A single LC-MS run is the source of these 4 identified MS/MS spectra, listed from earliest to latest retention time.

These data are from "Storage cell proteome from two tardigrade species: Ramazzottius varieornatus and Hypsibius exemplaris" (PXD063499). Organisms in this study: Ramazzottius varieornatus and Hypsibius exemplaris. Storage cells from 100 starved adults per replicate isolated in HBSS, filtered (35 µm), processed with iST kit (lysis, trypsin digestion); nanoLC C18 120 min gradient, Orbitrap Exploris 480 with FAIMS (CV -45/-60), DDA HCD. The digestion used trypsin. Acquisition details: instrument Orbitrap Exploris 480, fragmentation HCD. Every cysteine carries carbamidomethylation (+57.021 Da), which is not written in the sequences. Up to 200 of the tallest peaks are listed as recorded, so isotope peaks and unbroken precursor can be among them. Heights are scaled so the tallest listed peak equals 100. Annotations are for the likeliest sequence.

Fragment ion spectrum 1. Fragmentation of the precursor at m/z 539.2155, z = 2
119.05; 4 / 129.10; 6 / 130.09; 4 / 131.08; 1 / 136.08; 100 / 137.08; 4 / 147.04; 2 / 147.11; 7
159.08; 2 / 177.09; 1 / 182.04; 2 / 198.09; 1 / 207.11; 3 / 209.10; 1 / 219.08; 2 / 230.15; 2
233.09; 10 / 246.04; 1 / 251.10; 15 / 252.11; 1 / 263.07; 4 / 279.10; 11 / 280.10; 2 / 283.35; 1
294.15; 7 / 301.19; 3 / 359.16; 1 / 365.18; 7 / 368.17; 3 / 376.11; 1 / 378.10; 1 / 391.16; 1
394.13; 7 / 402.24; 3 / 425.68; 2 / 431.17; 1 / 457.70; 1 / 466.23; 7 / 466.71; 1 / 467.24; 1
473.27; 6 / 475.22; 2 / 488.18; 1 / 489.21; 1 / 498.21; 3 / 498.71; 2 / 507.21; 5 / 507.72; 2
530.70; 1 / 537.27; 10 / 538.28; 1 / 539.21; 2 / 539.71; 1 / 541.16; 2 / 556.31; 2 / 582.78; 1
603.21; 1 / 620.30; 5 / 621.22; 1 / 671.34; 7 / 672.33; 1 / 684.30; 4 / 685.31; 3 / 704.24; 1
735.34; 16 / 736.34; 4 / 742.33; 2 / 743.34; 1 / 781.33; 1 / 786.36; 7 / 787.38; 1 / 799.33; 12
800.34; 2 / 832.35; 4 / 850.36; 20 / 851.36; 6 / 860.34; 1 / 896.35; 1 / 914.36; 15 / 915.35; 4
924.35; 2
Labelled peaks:
* 147.11 = y_1
* 294.15 = y_2
* 365.18 = y_3
* 466.23 = y_4
* 537.27 = y_5
* 684.30 = y_6
* 799.33 = y_7
* 914.36 = y_8
* 279.10 = b_2
* 394.13 = b_3
* 541.16 = b_4
* 129.10 = y_1-H2O
* 130.09 = y_1-NH3
* 230.15 = y_2-CH4SO
* 301.19 = y_3-CH4SO
* 402.24 = y_4-CH4SO
* 473.27 = y_5-CH4SO
* 620.30 = y_6-CH4SO
* 735.34 = y_7-CH4SO
* 781.33 = y_7-H2O
* 391.16 = y_7-H2O^2+
* 850.36 = y_8-CH4SO
* 896.35 = y_8-H2O
* 376.11 = b_3-H2O
* 251.10 = a_2
* 507.21 = precursor-CH4SO^2+
* 530.70 = precursor-NH3^2+
* 219.08 = internal-M(ox)A
* 263.07 = internal-DM(ox)
* 378.10 = internal-DDM(ox)
* 136.08 = immonium Y
* 137.08 = immonium Y isotope
* 252.11 = a_2 isotope
* 280.10 = b_2 isotope
* 467.24 = y_4 isotope
* 507.72 = precursor-CH4SO^2+ isotope
* 538.28 = y_5 isotope
* 685.31 = y_6 isotope
* 736.34 = y_7-CH4SO isotope
* 800.34 = y_7 isotope
* 851.36 = y_8-CH4SO isotope
Likeliest peptide: YDDM(ox)ATAM(ox)K (almost certain, 99%)
Neutral mass: 1076.416 Da

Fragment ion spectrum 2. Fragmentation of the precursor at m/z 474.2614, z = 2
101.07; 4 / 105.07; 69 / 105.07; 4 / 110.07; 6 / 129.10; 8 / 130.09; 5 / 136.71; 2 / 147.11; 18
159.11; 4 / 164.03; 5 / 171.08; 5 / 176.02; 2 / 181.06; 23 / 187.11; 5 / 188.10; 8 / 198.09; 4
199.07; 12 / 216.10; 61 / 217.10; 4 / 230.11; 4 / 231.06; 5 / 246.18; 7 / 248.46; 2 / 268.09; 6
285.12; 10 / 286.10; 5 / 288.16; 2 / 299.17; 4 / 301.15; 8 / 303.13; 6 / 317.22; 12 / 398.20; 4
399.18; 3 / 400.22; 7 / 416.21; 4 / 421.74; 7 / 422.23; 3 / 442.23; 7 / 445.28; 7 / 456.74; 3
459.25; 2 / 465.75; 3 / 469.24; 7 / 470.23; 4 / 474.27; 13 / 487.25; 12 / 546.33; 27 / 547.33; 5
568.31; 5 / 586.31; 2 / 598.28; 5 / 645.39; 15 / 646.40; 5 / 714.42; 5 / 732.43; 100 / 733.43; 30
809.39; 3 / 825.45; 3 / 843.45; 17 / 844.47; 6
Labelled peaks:
* 147.11 = y_1
* 246.18 = y_2
* 317.22 = y_3
* 445.28 = y_4
* 546.33 = y_5
* 645.39 = y_6
* 732.43 = y_7
* 216.10 = b_2
* 303.13 = b_3
* 129.10 = y_1-H2O
* 130.09 = y_1-NH3
* 714.42 = y_7-H2O
* 843.45 = y_8-NH3
* 421.74 = y_8-H2O^2+
* 422.23 = y_8-NH3^2+
* 198.09 = b_2-H2O
* 199.07 = b_2-NH3
* 285.12 = b_3-H2O
* 286.10 = b_3-NH3
* 188.10 = a_2
* 465.75 = precursor-NH3^2+
* 159.11 = internal-SV-CO
* 187.11 = internal-SV
* 230.11 = internal-TQ
* 299.17 = internal-QAV
* 301.15 = internal-TQA
* 416.21 = internal-QSVT
* 101.07 = immonium Q
* 217.10 = b_2 isotope
* 547.33 = y_5 isotope
* 646.40 = y_6 isotope
* 733.43 = y_7 isotope
Likeliest peptide: SQSVTQAVK (almost certain, 99%)
From protein: Ubiquitin carboxyl-terminal hydrolase (RvY_12921-1, A0A1D1VRI4)
Neutral mass: 946.508 Da

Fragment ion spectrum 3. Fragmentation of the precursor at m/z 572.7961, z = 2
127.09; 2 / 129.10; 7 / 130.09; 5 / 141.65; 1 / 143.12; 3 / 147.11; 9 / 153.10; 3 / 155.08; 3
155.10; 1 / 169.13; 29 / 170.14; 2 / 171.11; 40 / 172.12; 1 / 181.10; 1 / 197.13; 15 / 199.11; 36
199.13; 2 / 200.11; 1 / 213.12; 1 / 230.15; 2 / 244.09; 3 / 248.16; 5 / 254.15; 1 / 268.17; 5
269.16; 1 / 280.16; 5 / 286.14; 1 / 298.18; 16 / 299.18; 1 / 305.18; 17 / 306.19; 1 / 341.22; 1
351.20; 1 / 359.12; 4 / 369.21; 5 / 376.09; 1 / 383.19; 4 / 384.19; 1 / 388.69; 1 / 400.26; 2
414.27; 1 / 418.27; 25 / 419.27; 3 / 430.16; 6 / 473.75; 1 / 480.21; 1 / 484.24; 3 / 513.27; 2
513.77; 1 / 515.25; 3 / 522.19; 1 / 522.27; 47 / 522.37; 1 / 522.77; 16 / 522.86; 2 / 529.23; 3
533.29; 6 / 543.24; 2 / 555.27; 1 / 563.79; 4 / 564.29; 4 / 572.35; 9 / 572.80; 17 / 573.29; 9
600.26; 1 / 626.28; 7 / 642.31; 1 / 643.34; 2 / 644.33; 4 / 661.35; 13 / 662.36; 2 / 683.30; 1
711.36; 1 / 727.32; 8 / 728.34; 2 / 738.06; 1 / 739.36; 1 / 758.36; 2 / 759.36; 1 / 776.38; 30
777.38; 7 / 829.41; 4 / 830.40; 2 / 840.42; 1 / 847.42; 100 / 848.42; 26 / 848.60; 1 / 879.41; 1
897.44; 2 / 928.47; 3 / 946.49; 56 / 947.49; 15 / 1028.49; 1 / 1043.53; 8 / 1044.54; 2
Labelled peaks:
* 147.11 = y_1
* 248.16 = y_2
* 305.18 = y_3
* 418.27 = y_4
* 533.29 = y_5
* 661.35 = y_6
* 776.38 = y_7
* 388.69 = y_7^2+
* 847.42 = y_8
* 946.49 = y_9
* 473.75 = y_9^2+
* 1043.53 = y_10
* 522.27 = y_10^2+
* 199.11 = b_2
* 298.18 = b_3
* 369.21 = b_4
* 484.24 = b_5
* 727.32 = b_7
* 897.44 = b_9
* 129.10 = y_1-H2O
* 130.09 = y_1-NH3
* 230.15 = y_2-H2O
* 400.26 = y_4-H2O
* 643.34 = y_6-H2O
* 644.33 = y_6-NH3
* 829.41 = y_8-H2O
* 830.40 = y_8-NH3
* 928.47 = y_9-H2O
* 513.27 = y_10-H2O^2+
* 181.10 = b_2-H2O
* 280.16 = b_3-H2O
* 351.20 = b_4-H2O
* 171.11 = a_2
* 341.22 = a_4
* 563.79 = precursor-H2O^2+
* 572.80 = precursor^2+
* 169.13 = internal-PV-CO
* 197.13 = internal-PV
* 244.09 = internal-DQ
* 268.17 = internal-PVA
* 286.14 = internal-VAD
* 359.12 = internal-DQD
* 383.19 = internal-PVAD
* 430.16 = internal-ADQD
* 626.28 = internal-PVADQD
* 170.14 = internal-PV-CO isotope
* 172.12 = a_2 isotope
* 200.11 = b_2 isotope
* 299.18 = b_3 isotope
* 306.19 = y_3 isotope
* 419.27 = y_4 isotope
* 513.77 = y_10-H2O^2+ isotope
* 522.77 = y_10^2+ isotope
* 564.29 = precursor-H2O^2+ isotope
* 573.29 = precursor^2+ isotope
* 662.36 = y_6 isotope
* 777.38 = y_7 isotope
* 848.42 = y_8 isotope
* 947.49 = y_9 isotope
* 1044.54 = y_10 isotope
Likeliest peptide: TPVADQDIGTK (almost certain, 99%)
From protein: Hyaluronan/mRNA-binding protein domain-containing protein (RvY_11063-1, A0A1D1VHB1)
Neutral mass: 1143.578 Da

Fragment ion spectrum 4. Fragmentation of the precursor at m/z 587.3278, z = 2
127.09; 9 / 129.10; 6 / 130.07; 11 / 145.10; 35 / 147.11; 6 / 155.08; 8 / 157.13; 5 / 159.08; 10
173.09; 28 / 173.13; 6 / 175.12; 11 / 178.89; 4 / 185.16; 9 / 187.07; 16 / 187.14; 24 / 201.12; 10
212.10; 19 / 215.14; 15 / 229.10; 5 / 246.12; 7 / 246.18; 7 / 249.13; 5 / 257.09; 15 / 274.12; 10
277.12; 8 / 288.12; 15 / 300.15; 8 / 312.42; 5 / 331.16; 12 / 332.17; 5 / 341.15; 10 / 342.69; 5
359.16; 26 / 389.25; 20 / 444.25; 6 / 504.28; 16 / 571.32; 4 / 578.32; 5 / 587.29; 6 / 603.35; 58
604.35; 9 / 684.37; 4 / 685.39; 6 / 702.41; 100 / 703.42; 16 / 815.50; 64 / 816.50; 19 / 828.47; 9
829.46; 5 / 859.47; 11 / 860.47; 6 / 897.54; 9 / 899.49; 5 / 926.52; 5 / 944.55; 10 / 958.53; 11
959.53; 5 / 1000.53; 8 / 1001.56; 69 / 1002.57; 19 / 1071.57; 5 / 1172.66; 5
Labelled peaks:
* 175.12 = y_1
* 389.25 = y_3
* 504.28 = y_4
* 603.35 = y_5
* 702.41 = y_6
* 815.50 = y_7
* 944.55 = y_8
* 1001.56 = y_9
* 173.09 = b_2
* 359.16 = b_4
* 685.39 = y_6-NH3
* 155.08 = b_2-H2O
* 212.10 = b_3-H2O
* 341.15 = b_4-H2O
* 145.10 = a_2
* 331.16 = a_4
* 159.08 = internal-TG
* 187.07 = internal-GE
* 187.14 = internal-LT-CO
* 215.14 = internal-LT
* 288.12 = internal-TGE
* 300.15 = internal-GEI
* 332.17 = a_4 isotope
* 604.35 = y_5 isotope
* 703.42 = y_6 isotope
* 816.50 = y_7 isotope
* 1002.57 = y_9 isotope
Likeliest peptide: ATGEIVVDLTR (almost certain, 99%)
From protein: Vitellogenin domain-containing protein (RvY_01091-1, A0A1D1UL60)
Neutral mass: 1172.641 Da